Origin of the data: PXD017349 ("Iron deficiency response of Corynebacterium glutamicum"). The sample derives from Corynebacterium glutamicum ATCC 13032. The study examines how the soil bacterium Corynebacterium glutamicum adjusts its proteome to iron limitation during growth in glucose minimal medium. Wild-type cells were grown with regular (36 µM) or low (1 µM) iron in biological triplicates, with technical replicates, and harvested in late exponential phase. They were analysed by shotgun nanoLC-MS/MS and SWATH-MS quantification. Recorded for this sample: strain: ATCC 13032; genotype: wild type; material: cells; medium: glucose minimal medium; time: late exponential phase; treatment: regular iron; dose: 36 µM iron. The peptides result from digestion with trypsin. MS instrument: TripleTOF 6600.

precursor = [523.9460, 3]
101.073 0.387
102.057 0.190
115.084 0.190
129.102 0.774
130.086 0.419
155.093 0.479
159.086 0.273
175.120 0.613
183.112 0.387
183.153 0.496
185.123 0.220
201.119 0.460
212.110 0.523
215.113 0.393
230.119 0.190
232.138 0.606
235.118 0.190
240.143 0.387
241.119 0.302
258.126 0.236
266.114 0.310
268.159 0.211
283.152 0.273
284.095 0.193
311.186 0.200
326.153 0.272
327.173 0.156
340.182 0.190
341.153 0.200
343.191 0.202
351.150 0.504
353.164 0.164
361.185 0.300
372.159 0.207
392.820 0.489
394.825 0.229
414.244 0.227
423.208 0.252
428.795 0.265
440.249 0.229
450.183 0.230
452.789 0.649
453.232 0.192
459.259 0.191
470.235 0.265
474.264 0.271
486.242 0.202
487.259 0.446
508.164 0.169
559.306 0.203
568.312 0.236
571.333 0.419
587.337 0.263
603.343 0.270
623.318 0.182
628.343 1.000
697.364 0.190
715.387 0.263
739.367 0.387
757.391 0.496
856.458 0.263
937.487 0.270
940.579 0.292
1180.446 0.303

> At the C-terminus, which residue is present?
Residue: arginine (R).

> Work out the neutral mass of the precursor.
It comes to 1568.816 Da, via (m/z − 1.00728) × 3.

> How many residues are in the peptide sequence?
It has 15 residues.

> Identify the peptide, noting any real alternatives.
KEGATVQVEGPIEGR
Estimated confidence: confident

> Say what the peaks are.
101.073 [Imm-Q] | 102.057 [Imm-E] | 175.120 [y1] | 215.113 [y2-NH3] | 232.138 [y2] | 241.119 [b2-NH3] | 361.185 [y3] | 459.259 [a5] | 470.235 [b5-NH3] | 474.264 [y4] | 487.259 [b5] | 568.312 [b6-H2O] | 571.333 [y5] | 628.343 [y6] | 697.364 [b7-NH3] | 739.367 [y7-H2O] | 757.391 [y7] | 856.458 [y8]